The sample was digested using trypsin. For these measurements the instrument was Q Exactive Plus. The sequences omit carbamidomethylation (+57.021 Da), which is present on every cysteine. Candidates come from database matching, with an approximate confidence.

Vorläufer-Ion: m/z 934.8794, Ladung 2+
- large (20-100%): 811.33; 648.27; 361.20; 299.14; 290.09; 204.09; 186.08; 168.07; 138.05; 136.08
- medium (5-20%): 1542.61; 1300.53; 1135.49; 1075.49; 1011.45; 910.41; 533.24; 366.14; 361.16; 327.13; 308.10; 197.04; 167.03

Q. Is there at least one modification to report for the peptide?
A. Yes. Modification(s): deamidation on N11.

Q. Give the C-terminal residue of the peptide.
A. Arginine, R.

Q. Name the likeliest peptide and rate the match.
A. YYGGQCETVYN(+0.98)GDWR
Probability: 99%

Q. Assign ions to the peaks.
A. {"361.20": "y2", "533.24": "y4", "648.27": "y5", "811.33": "y6", "910.41": "y7", "1011.45": "y8", "1300.53": "y10", "1542.61": "y13", "327.13": "b2", "299.14": "a2", "136.08": "immonium Y"}

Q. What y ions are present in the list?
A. y2, y4, y5, y6, y7, y8, y10 and y13.

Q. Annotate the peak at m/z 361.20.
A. For m/z 361.20, the assignment is y2: the last 2 residues (WR), charge 1+.